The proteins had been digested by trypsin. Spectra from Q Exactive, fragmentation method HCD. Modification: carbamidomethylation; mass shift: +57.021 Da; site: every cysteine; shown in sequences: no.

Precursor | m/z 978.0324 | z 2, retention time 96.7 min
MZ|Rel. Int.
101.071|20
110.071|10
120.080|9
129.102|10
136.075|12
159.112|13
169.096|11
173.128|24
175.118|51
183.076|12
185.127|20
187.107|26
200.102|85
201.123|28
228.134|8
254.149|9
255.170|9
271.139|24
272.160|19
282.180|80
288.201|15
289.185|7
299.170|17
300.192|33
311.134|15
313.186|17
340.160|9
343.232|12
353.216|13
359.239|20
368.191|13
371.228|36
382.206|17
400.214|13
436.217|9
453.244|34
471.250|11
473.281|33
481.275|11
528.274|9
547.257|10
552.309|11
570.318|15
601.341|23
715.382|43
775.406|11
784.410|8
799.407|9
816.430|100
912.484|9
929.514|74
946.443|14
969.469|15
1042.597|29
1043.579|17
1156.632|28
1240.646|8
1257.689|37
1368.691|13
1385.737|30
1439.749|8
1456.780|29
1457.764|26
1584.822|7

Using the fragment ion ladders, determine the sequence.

The uncharged mass of the precursor at m/z 978.0324 (2+) is 1954.050 Da.

From the C-terminus, the y series, with water plus one proton (19.018) as its origin:
y1 175.118: +156.100 = R
y2 288.201: +113.083 = L/I
y3 359.239: +71.038 = A
y4 473.281: +114.042 = N
y5 601.341: +128.060 = Q
y6 715.382: +114.041 = N
y7 816.430: +101.048 = T
y8 929.514: +113.084 = L/I
y9 1042.597: +113.083 = L/I
y10 1156.632: +114.035 = N
y11 1257.689: +101.057 = T
y12 1385.737: +128.048 = Q
y13 1456.780: +71.043 = A
The last y ion falls 498.28 short of MH+, which corresponds to unidentified residues

Series: b; read from: N-terminus; start: a proton (1.007):
b2 187.107: +186.100 = a gap, perhaps S + V
b3 300.192: +113.085 = L/I
b4 371.228: +71.036 = A
b6 570.318: +199.090 = a gap, perhaps A + Q

From b 371.228, y 1456.780 and the neutral mass: 128.06 = Q

Result: (186.100 Da)LAQAQTNLLTNQNALR, incomplete where a mass is shown. Each L may be isoleucine.

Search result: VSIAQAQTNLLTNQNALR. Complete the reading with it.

186.100: VS, 186.100 by calculation
Total: 1954.060 Da calculated, 1954.050 Da from the precursor.

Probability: 0.99
Ions assigned: 101.071 = Imm-Q, 159.112 = a2, 169.096 = b2-H2O, 173.128 = internal-SI-CO, 175.118 = y1, 185.127 = internal-IA, 187.107 = b2, 200.102 = internal-AQ, 201.123 = internal-SI, 228.134 = internal-NL, 254.149 = internal-SIA-H2O, 271.139 = internal-AQA, 272.160 = internal-SIA, 282.180 = b3-H2O, 288.201 = y2, 299.170 = internal-NAL, 300.192 = b3, 313.186 = internal-IAQ, 343.232 = a4, 353.216 = b4-H2O, 359.239 = y3, 371.228 = b4, 473.281 = y4, 481.275 = b5-H2O, 552.309 = b6-H2O, 570.318 = b6, 601.341 = y5, 715.382 = y6, 784.410 = y14-NH3^2+, 799.407 = y7-NH3, 816.430 = y7, 912.484 = y8-NH3, 929.514 = y8, 1042.597 = y9, 1156.632 = y10, 1240.646 = y11-NH3, 1257.689 = y11, 1385.737 = y12, 1439.749 = y13-NH3, 1456.780 = y13